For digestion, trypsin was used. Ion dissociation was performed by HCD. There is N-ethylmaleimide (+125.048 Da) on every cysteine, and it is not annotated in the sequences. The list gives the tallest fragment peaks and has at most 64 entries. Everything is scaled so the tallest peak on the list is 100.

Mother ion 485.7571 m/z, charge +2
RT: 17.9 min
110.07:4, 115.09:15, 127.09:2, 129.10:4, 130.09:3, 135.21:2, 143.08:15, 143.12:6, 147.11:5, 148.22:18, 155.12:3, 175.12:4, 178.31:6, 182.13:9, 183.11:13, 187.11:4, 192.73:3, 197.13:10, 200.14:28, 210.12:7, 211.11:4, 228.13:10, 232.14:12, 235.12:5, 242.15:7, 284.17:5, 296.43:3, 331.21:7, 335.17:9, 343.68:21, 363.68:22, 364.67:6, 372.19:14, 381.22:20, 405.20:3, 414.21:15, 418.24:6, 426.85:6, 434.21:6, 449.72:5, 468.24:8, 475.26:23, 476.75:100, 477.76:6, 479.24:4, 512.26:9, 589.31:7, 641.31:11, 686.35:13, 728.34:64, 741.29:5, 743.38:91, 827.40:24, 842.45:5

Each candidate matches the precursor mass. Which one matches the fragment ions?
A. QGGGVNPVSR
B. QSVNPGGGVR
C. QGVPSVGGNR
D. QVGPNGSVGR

Option D: QVGPNGSVGR. Matched b and y ions per candidate: 2 for A, 3 for B, 5 for C and 12 for D.

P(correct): 99%
Identified fragments: y1 (175.12), y2 (232.14), y3 (331.21), y4 (418.24), y5 (475.26), y6 (589.31), y7 (686.35), y7^2+ (343.68), y8 (743.38), y8^2+ (372.19), y9 (842.45), b2 (228.13), y7-NH3^2+ (335.17), y8-NH3^2+ (363.68), b2-H2O (210.12), b2-NH3 (211.11), a2 (200.14), precursor-H2O^2+ (476.75), internal SV (187.11)
Another precursor seems to contribute: AAVSEMPHK (2+), giving b2 (143.08), y1 (147.11), b3 (242.15), y2 (284.17), y3 (381.22), y4 (512.26), y5 (641.31), y6 (728.34), y7 (827.40)